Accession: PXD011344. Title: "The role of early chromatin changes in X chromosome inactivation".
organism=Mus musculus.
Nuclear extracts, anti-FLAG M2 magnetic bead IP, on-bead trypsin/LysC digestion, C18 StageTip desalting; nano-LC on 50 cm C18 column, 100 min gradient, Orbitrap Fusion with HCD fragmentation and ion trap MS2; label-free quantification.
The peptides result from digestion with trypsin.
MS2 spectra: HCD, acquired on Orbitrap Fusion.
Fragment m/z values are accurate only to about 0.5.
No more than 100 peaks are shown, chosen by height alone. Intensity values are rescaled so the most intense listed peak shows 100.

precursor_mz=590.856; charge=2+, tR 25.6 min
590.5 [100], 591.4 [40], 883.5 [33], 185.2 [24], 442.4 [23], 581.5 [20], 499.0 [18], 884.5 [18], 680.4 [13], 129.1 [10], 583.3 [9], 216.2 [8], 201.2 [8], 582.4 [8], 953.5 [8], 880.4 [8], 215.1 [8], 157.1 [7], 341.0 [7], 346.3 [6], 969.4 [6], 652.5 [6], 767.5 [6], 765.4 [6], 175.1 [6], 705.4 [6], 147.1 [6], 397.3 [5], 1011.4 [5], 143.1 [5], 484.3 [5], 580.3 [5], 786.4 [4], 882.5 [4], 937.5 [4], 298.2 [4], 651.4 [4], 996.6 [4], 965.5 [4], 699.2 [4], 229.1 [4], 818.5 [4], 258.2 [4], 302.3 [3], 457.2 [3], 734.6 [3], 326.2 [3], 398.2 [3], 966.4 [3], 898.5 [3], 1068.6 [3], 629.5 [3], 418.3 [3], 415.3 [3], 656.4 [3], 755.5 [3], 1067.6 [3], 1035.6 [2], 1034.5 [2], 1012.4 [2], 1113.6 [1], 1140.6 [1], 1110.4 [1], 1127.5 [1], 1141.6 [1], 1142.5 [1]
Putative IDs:
- LALPSRPGLEK, 99%
Chemical formula: C53H93N15O15; Calculated monoisotopic mass: 1179.6976 Da; Bonds covered: 6 of 10; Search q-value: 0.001; Source protein: Uncharacterized protein C19orf47 homolog (2310022A10Rik, G5E8E3); Protein positions: 323-333; Taxon: Mus musculus; Order not fixed by the main ion series: R6-E10
Peak identities: 129.1 [y1-H2O]; 147.1 [y1]; 157.1 [a2]; 185.2 [b2]; 258.2 [y2-H2O]; 298.2 [b3]; 442.4 [y8^2+]; 499.0 [y9^2+]; 581.5 [p-H2O^2+]; 699.2 [y6]; 786.4 [y7]; 883.5 [y8]; 884.5 [y8 isotope]; 996.6 [y9]; 1034.5 [b10]; 1067.6 [y10]